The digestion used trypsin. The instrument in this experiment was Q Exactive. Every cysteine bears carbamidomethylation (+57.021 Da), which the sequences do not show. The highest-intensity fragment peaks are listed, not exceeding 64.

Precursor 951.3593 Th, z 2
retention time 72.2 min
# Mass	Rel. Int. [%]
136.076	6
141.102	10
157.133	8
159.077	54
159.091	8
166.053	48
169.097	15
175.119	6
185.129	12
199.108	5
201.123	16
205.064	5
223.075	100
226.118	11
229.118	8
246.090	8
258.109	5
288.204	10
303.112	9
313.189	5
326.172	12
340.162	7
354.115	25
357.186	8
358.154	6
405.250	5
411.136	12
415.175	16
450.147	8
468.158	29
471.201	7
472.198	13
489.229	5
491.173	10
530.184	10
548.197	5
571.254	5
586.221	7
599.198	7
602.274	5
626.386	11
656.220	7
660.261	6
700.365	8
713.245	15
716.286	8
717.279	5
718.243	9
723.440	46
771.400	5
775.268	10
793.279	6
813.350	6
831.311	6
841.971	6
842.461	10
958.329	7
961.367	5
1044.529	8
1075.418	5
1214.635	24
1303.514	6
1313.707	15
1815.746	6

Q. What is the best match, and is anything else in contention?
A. DLPAGGGMGGMGGMGGMGGMGM[+15.9949] - 99%

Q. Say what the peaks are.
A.
166.053 y1 +M[+15.9949]
223.075 y2 +G
354.115 y3 +M
411.136 y4 +G
468.158 y5 +G
599.198 y6 +M
656.220 y7 +G
713.245 y8 +G
958.329 y11 +GGM
229.118 b2 +DL
326.172 b3 +P
813.350 b10
1303.514 b16
159.077 y2-CH4SO
205.064 y2-H2O
201.123 a2
226.118 internal PAG
246.090 internal GGM
303.112 internal GGGM
340.162 internal PAGGG
471.201 internal PAGGGM
Likely co-fragmented peptide: EAGMTVVGLTTAAPEADLR (2+), giving y1 175.119, b3 258.109, y2 288.204, y6 700.365, y7 771.400, y10 1044.529, y12 1214.635, y13 1313.707